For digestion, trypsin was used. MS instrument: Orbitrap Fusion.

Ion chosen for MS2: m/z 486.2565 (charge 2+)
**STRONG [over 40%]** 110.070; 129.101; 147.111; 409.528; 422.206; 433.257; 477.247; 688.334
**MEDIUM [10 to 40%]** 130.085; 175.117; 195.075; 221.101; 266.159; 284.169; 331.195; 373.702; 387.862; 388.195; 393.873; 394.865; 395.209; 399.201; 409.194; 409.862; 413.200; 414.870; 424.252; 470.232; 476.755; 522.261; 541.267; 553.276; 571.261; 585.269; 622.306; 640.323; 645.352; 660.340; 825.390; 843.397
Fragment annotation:
y1 +K	147.111
y2 +H	284.169
b4	470.232
b5 +A	541.267
b6 +F	688.334
b7 +H	825.390
b7^2	413.200
y1-H2O	129.101
y1-NH3	130.085
y2-H2O	266.159
y7-H2O^2	399.201
a6	660.340
parent-H2O^2	477.247
imm H	110.070
Hits:
* RSPEAFHK - 95%
Formula: C43H66N14O12; Calculated mass: 970.4985 Da; Matched intensity: 49%; Bond coverage: 4 of 7; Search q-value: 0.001; Order taken from the database: R1-E4